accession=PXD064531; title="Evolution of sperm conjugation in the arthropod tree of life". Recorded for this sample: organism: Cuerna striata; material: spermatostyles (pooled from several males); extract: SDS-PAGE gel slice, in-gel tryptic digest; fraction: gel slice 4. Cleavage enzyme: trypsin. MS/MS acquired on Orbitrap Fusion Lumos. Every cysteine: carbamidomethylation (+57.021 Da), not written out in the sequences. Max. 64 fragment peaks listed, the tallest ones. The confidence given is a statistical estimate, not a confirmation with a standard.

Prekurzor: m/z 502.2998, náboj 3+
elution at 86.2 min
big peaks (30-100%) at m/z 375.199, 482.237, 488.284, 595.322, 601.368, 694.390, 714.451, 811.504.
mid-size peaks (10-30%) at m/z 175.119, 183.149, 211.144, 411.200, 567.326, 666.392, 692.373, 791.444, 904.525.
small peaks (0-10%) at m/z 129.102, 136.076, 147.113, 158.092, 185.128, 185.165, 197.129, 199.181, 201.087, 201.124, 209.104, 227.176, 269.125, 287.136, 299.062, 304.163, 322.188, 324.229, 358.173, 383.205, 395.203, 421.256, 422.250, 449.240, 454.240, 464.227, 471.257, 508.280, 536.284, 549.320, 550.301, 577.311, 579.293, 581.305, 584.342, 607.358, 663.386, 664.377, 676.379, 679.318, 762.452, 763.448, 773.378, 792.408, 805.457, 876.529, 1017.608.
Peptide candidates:
1. SSVHAIVPLLLAER | very strong, 99%
Molecular formula: C68H117N19O19
Calculated monoisotopic mass: 1503.8773 Da
Error: +0.2 ppm
Residues whose order the peaks leave open: S1-H4
Peak identities:
m/z 158.092: y1-NH3
m/z 175.119: y1
m/z 183.149: internal-PL-CO
m/z 185.128: internal-AI
m/z 197.129: internal-VP
m/z 199.181: internal-LL-CO
m/z 201.087: internal-AE
m/z 209.104: internal-HA
m/z 211.144: internal-PL
m/z 227.176: internal-LL
m/z 287.136: y2-NH3
m/z 304.163: y2
m/z 322.188: internal-HAI
m/z 324.229: internal-PLL
m/z 358.173: y3-NH3
m/z 375.199: y3
m/z 383.205: a4
m/z 395.203: internal-SVHA
m/z 411.200: b4
m/z 421.256: internal-VHAI
m/z 454.240: a5
m/z 464.227: b5-H2O
m/z 471.257: y4-NH3
m/z 482.237: b5
m/z 488.284: y4
m/z 567.326: a6
m/z 577.311: b6-H2O
m/z 584.342: y5-NH3
m/z 595.322: b6
m/z 601.368: y5
m/z 666.392: a7
m/z 676.379: b7-H2O
m/z 694.390: b7
m/z 714.451: y6
m/z 763.448: a8
m/z 791.444: b8
m/z 811.504: y7
m/z 876.529: a9
m/z 904.525: b9
m/z 1017.608: b10